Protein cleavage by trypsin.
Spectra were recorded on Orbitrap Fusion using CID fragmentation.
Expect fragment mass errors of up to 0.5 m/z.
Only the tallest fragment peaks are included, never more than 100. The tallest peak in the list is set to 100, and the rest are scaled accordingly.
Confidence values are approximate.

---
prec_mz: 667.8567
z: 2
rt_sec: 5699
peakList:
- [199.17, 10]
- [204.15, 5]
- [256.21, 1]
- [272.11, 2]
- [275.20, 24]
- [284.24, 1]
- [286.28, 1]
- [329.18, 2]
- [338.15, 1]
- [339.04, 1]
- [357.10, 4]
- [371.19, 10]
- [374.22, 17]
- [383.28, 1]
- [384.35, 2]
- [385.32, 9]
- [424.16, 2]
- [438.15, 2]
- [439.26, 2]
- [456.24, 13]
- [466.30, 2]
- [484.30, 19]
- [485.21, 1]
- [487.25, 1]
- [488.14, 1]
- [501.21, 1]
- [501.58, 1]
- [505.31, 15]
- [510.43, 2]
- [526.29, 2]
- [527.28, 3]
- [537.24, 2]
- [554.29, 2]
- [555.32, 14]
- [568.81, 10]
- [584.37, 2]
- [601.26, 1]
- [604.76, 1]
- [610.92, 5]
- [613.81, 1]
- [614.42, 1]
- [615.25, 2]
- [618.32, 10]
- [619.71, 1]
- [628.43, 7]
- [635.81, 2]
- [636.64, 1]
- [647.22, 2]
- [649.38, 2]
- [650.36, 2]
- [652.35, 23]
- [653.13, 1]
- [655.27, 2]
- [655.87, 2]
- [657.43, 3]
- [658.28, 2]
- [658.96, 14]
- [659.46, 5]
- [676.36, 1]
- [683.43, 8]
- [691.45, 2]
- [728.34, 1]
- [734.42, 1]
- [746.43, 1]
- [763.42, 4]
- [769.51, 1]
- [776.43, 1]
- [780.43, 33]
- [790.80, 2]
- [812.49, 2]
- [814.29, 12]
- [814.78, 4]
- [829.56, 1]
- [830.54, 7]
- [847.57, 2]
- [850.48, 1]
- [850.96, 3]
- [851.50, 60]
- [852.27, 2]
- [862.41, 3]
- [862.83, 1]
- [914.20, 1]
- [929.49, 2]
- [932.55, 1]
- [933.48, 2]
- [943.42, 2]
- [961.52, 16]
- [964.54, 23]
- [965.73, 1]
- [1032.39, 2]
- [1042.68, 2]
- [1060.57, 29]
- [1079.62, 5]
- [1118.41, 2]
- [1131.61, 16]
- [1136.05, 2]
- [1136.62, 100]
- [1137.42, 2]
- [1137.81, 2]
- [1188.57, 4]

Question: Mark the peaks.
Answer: y2 204.15 | y3 275.20 | y4 374.22 | y5 505.31 | y6 652.35 | y7 780.43 | y8 851.50 | y9 964.54 | y10 1079.62 | y11 1136.62 | y11^2 568.81 | y12^2 618.32 | b2 199.17 | b4 371.19 | b5 484.30 | b6 555.32 | b7 683.43 | b8 830.54 | b9 961.52 | b10 1060.57 | b11 1131.61 | b12 1188.57 | y7-NH3 763.42 | b5-H2O 466.30 | b8-H2O 812.49 | a5 456.24 | a6 527.28 | a9 933.48 | parent-H2O^2 658.96 | b5 isotope 485.21 | y9 isotope 965.73

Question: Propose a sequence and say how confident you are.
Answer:
#1 VVGDLAQFMVAGK - near certain, 99%

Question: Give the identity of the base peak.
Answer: Ion y11 is the peak at m/z 1136.62: the last 11 residues (GDLAQFMVAGK), charge 1+.

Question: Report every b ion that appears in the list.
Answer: b2, b4, b5, b6, b7, b8, b9, b10, b11 and b12.

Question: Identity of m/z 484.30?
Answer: Peak at m/z 484.30, assigned b5: the first 5 residues (VVGDL), charge 1+.